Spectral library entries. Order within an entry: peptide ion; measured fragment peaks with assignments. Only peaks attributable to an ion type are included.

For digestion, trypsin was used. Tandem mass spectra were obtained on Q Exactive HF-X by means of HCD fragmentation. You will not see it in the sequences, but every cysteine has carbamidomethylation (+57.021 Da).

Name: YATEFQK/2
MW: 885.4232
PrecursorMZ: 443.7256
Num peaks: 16
101.07 14 imm(Q)
102.06 42 imm(E)
120.08 7 imm(F)
129.10 36 y1-H2O
130.09 7 y1-NH3
136.08 100 imm(Y)
147.11 14 y1
207.12 44 a2
235.11 12 b2
258.15 8 y2-NH3
275.17 6 y2
422.25 14 y3
551.29 5 y4
652.34 28 y5
705.37 6 y6-H2O
723.38 19 y6
Confidence: 0.99

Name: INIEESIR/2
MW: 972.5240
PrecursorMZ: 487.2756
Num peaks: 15
102.06 8 imm(E)
158.09 4 y1-NH3
175.12 15 y1
183.12 23 internal-SI-H2O
200.14 27 a2
201.13 6 internal-SI
211.11 17 b2-NH3
228.14 82 b2
341.22 4 b3
375.24 21 y3
504.28 55 y4
633.33 82 y5
746.41 100 y6
843.43 21 y7-NH3
860.46 65 y7
Confidence: 0.99

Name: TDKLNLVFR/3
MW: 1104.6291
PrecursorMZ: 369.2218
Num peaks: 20
120.08 57 imm(F)
158.09 7 y1-NH3
175.12 43 y1
189.09 6 a2
217.08 5 b2
305.17 15 y2-NH3
322.19 100 y2
357.22 6 internal-DKL
421.26 67 y3
440.25 9 b4-H2O
445.29 11 y7²⁺
458.27 8 b4
502.80 10 y8²⁺
534.35 18 y4
554.30 5 b5-H2O
555.28 8 b5-NH3
572.31 16 b5
648.39 27 y5
685.40 9 b6
761.48 28 y6
Confidence: 0.99